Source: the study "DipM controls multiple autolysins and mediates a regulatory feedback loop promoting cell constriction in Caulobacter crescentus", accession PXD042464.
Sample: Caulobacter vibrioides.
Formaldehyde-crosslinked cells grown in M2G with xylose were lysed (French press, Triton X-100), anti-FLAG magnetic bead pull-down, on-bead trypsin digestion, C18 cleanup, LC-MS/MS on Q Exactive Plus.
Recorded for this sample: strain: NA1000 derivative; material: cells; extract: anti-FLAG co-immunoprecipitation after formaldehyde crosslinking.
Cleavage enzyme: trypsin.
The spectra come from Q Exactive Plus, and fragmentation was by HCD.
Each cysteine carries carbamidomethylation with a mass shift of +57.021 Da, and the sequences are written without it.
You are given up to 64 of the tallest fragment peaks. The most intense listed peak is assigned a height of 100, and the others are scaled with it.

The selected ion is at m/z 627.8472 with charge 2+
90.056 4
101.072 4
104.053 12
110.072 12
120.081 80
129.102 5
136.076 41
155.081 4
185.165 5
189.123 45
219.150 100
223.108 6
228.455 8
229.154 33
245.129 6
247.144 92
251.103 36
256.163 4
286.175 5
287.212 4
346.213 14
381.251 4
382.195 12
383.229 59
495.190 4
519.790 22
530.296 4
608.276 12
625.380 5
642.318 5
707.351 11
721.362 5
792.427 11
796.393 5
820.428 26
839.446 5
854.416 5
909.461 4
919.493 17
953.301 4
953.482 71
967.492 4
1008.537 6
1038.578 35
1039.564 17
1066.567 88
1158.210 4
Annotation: 90.056 is y1+ +A; 189.123 is y2+ +V; 796.393 is y9+; 1008.537 is y11+ +VL; 247.144 is b2+ +FV; 346.213 is b3+ +V; 839.446 is b8+; 953.482 is b10+ +GG; 1066.567 is b11+ +L; 721.362 is y8-H2O+; 219.150 is a2+; 1038.578 is a11+; 110.072 is imm. H; 120.081 is imm. F
Match: FVVLGHGEGGLVA
Reliability: 99%
Competing matches: none in contention
PTMs: none
Molecular formula: C58H91N15O16
Share of listed intensity explained: 58%
Bond coverage: 7 of 12
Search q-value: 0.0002
Protein match: Lysophospholipase L2 (CCNA_01808, A0A0H3C897)
Neutral mass: 1253.680 Da
Cleavage: one end was not made by the enzyme
Order not shown by the fragments: F1-V2, G5-E8